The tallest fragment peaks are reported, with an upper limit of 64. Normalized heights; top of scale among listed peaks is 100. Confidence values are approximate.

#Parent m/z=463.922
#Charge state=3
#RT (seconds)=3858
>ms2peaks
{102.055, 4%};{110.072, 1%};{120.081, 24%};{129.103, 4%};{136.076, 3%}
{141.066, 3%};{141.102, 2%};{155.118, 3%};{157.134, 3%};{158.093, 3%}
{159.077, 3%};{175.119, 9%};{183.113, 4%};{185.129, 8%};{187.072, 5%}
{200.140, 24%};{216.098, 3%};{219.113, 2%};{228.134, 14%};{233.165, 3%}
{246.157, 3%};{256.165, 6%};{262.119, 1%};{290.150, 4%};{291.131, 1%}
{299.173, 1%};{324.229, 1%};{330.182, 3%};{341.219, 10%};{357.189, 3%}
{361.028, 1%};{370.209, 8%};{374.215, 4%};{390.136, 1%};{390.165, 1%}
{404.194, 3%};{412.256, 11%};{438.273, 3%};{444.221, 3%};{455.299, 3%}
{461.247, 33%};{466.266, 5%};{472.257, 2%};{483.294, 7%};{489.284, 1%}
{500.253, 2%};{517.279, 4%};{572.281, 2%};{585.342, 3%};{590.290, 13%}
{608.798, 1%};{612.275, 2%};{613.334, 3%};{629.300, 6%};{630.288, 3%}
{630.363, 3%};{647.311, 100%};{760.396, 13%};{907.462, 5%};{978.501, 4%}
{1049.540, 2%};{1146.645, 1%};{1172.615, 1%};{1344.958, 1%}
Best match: NIIAAFIGESQAR
Match probability: 0.99
Bonds covered: 11 of 12
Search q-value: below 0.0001
Assignments: imm(E) (102.055), imm(F) (120.081), IA-CO internal (157.134), y1-NH3 (158.093), GE-CO internal (159.077), y1 (175.119), IA internal (185.129), GE internal (187.072), a2 (200.140), SQ internal (216.098), AF internal (219.113), b2 (228.134), y2 (246.157), IAA internal (256.165), AAF internal (290.150), b3 (341.219), y3-NH3 (357.189), y3 (374.215), b4 (412.256), y4-NH3 (444.221), a5 (455.299), y4 (461.247), b5-NH3 (466.266), b5 (483.294), y5-H2O (572.281), y5 (590.290), b6-NH3 (613.334), y6-H2O (629.300), y6-NH3 (630.288), b6 (630.363), y6 (647.311), y7 (760.396), y8 (907.462), y9 (978.501), y10 (1049.540)

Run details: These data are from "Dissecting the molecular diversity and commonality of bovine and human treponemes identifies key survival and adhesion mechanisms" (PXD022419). Sample conditions: organism: Treponema phagedenis; material: cell pellet. Cleaved with trypsin. Acquisition instrument: Q Exactive.